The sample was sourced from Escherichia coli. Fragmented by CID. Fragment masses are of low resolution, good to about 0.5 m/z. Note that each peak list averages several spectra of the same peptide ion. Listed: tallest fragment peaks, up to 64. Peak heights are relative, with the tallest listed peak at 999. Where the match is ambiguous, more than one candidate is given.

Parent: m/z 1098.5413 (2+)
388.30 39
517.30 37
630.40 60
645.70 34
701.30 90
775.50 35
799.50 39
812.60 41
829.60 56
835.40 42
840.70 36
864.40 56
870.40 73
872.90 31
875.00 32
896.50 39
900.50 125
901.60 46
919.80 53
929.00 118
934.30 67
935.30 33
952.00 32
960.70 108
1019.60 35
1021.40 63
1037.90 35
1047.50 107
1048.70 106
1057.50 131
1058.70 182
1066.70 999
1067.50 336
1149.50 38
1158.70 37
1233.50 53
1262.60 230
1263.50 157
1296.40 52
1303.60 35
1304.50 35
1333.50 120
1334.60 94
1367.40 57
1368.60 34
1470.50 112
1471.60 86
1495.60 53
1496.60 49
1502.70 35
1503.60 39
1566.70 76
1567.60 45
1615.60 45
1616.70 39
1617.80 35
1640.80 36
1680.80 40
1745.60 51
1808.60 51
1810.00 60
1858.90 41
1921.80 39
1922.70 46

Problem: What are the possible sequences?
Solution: YIGASSM(ox)HASQFAQALELQK - very high, 99%

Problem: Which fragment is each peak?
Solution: y3+ at 388.30; y4+ at 517.30; y5+ at 630.40; y6+ at 701.30; y7+ at 829.60; y8+ at 900.50; y9+ at 1047.50; y11+ at 1262.60; y12+ at 1333.50; y13+ at 1470.50; y18++ at 960.70; b9+ at 934.30; b10+ at 1021.40; b11+ at 1149.50; b12+ at 1296.40; b13+ at 1367.40; b14+ at 1495.60; b15+ at 1566.70; b17+ at 1808.60; b18+ at 1921.80; a8+ at 835.40; y8+ M+1 at 901.60; b9+ M+1 at 935.30; y11+ M+1 at 1263.50; y12+ M+1 at 1334.60; b13+ M+1 at 1368.60; y13+ M+1 at 1471.60; b14+ M+1 at 1496.60; b15+ M+1 at 1567.60; b18+ M+1 at 1922.70

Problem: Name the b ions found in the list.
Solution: b9, b10, b11, b12, b13, b14, b15, b17 and b18.

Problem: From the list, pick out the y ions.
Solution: y3, y4, y5, y6, y7, y8, y9, y11, y12, y13 and y18.

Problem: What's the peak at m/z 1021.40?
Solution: m/z 1021.40: b10+, the first 10 residues (YIGASSMHAS), charge 1+.

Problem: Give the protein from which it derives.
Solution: 1-deoxyxylulose-5-phosphate synthase YajO (yajO, P77735), residues 153 to 172.